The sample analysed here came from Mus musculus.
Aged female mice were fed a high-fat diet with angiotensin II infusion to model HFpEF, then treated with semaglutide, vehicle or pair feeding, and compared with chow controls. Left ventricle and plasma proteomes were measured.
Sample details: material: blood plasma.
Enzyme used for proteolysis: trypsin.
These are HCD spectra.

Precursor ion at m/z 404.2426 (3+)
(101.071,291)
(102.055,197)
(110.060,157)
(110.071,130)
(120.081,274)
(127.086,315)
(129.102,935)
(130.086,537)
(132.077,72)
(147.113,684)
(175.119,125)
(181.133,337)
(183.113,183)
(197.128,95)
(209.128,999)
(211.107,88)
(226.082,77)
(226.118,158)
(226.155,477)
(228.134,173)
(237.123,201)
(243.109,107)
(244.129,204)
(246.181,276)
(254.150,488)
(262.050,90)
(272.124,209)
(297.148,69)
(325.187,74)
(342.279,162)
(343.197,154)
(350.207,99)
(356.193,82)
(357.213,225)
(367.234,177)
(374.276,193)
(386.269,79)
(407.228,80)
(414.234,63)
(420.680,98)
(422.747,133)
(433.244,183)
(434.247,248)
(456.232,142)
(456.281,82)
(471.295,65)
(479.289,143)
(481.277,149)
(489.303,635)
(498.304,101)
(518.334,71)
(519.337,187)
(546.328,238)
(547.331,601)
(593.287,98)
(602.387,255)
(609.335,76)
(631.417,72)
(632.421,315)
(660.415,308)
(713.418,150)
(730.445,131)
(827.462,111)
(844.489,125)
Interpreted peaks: 147.113 (y1 +K), 246.181 (y2 +V), 374.276 (y3 +K), 489.303 (y4 +D), 602.387 (y5 +I), 730.445 (y6 +Q), 844.489 (y7 +N), 422.747 (y7++), 479.289 (y8++ +L), 254.150 (b2 +(+26.02)-QV), 367.234 (b3 +L), 481.277 (b4 +N), 609.335 (b5 +Q), 129.102 (y1-H2O), 130.086 (y1-NH3), 471.295 (y4-H2O), 713.418 (y6-NH3), 357.213 (y6-NH3++), 827.462 (y7-NH3), 414.234 (y7-NH3++), 237.123 (b2-NH3), 350.207 (b3-NH3), 127.086 (a1), 226.155 (a2), 228.134 (int(LN)), 243.109 (int(NQ)), 244.129 (int(DK)), 343.197 (int(DKV)), 356.193 (int(LNQ)), 456.281 (int(IDKV)), 101.071 (Q immonium)
Top candidate: (+26.02)-QVLNQIDKVK (prob. 0.90)
Modified residues: an acetaldehyde adduct on the N-terminus | Calculated monoisotopic mass: 1209.7081 Da | Error: -1.8 ppm | Bonds covered: 8 of 9 | Taxon: Mus musculus | Observed mass: 1209.706 Da | Residues whose order the peaks leave open: Q1-V2